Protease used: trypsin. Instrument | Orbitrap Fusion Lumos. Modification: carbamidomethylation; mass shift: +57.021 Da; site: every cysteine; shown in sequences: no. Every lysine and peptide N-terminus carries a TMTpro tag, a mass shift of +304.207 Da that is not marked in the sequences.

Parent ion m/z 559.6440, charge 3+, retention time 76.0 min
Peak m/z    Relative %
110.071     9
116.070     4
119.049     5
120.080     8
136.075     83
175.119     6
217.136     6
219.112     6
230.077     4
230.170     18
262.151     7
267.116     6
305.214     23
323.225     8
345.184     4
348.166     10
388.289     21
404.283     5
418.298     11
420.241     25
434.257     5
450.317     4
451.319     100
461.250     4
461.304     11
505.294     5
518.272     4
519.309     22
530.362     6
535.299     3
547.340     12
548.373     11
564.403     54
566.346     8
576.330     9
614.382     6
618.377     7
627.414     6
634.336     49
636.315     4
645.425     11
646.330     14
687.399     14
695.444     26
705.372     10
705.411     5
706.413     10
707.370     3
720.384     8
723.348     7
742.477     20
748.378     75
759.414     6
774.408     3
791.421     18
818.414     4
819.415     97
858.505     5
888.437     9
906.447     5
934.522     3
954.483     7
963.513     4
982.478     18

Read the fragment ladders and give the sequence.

The neutral mass of the precursor (m/z 559.6440, 3+) is 1675.910 Da.

y ladder from the C-terminus, baseline water + proton = 19.018:
y1 451.319: +432.301 = K(+304.21)
y2 564.403: +113.084 = L/I
y3 695.444: +131.041 = M
y4 858.505: +163.061 = Y
From: last y ion; to: whole peptide (MH+); difference: 818.41 = a stretch that the mass alone does not identify

b ladder as read from the N-terminus, with a proton (1.007) as the base:
b1 420.241: +419.234 = D with the terminal +304.21
b2 519.309: +99.068 = V
b3 634.336: +115.027 = D
b4 748.378: +114.042 = N
b5 819.415: +71.037 = A
b6 982.478: +163.063 = Y
Remainder from the last b ion to MH+ minus water: 676.43 = a stretch that the mass alone does not identify

DVDNAYMIK is the matched peptide, and its calculated mass is 1675.910 Da. The mass differences alone cannot distinguish L from I.

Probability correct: 99%
Peak identities:
Imm-Y 136.075
internal DN 230.077
whole tag 305.214
b1 420.241
y1 451.319
b2 519.309
y2 564.403
b3 634.336
y3 695.444
a4 720.384
b4 748.378
a5 791.421
b5 819.415
y4 858.505
a6 954.483
b6 982.478